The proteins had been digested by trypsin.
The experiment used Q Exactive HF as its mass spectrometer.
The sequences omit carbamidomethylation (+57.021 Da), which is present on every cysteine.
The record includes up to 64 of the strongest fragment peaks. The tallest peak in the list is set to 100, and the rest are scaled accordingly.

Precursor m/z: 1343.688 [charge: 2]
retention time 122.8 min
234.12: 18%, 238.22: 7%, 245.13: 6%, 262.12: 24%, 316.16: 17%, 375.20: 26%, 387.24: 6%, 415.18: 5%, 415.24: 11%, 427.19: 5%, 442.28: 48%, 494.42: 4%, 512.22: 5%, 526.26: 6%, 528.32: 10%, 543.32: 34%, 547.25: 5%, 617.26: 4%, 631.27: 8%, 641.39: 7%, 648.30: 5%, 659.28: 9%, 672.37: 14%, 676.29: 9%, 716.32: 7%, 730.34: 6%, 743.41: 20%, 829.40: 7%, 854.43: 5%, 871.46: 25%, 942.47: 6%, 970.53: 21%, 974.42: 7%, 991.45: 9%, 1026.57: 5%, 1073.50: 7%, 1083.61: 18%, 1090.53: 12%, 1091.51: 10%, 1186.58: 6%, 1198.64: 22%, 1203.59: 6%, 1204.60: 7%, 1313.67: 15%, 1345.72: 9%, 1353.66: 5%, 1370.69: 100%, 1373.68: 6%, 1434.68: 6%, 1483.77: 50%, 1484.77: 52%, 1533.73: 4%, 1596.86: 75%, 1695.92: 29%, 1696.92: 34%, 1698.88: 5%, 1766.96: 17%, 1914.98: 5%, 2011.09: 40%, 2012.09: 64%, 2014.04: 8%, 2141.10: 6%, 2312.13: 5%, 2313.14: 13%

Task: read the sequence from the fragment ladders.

The precursor ion at m/z 1343.688 carries charge 2+, so its neutral mass is 2685.361 Da.

y series (read from the C-terminus; start 19.018, water plus a proton):
y? 442.28: +423.26 = unidentified residues
y? 543.32: +101.04 = T
y? 672.37: +129.05 = E
y? 743.41: +71.04 = A
y? 871.46: +128.05 = Q
y? 970.53: +99.07 = V
y? 1083.61: +113.08 = L/I
y? 1198.64: +115.03 = D
y? 1313.67: +115.03 = D
y? 1370.69: +57.02 = G
y? 1483.77: +113.08 = L/I
y? 1596.86: +113.09 = L/I
y? 1695.92: +99.06 = V
y? 1766.96: +71.04 = A
y? 2011.09: +244.13 = perhaps F + P, or L/I + M (order unknown)
From the end of the y ladder to the whole peptide (MH+): 675.28 = unidentified residues

b series, read from the N-terminus, beginning at a proton (1.007):
b2 262.12: +261.11 = perhaps F + N (order unknown)
b3 375.20: +113.08 = L/I
b5 547.25: +172.05 = perhaps D + G (order unknown)
b6 676.29: +129.04 = E
b? 991.45: +315.16 = unidentified residues

Together the steps give {261.11}L{172.05}E{244.13}AVLLGDDLVQAET{423.26}, with each open stretch written as its mass. I and L are not distinguished.

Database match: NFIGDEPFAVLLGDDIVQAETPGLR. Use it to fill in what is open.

NF weighs 261.111, for the gap of 261.11.
GD weighs 172.048, for the gap of 172.05.
PF weighs 244.121, for the gap of 244.13.
PGLR weighs 423.259, for the gap of 423.26.
The peptide's calculated mass is 2685.365 Da.

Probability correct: 0.99
Peaks accounted for: 234.12 (a2), 245.13 (PF internal), 262.12 (b2), 316.16 (PFA internal), 375.20 (b3), 415.18 (IGDE internal), 442.28 (y4), 528.32 (PFAVL internal), 543.32 (y5), 547.25 (b5), 648.30 (a6), 672.37 (y6), 676.29 (b6), 743.41 (y7), 854.43 (y8-NH3), 871.46 (y8), 970.53 (y9), 974.42 (b9-NH3), 991.45 (b9), 1073.50 (b10-NH3), 1083.61 (y10), 1186.58 (b11-NH3), 1198.64 (y11), 1313.67 (y12), 1353.66 (y13-NH3), 1370.69 (y13), 1483.77 (y14), 1484.77 (y14 iso1), 1596.86 (y15), 1695.92 (y16), 1696.92 (y16 iso1), 1766.96 (y17), 2011.09 (y19), 2012.09 (y19 iso1)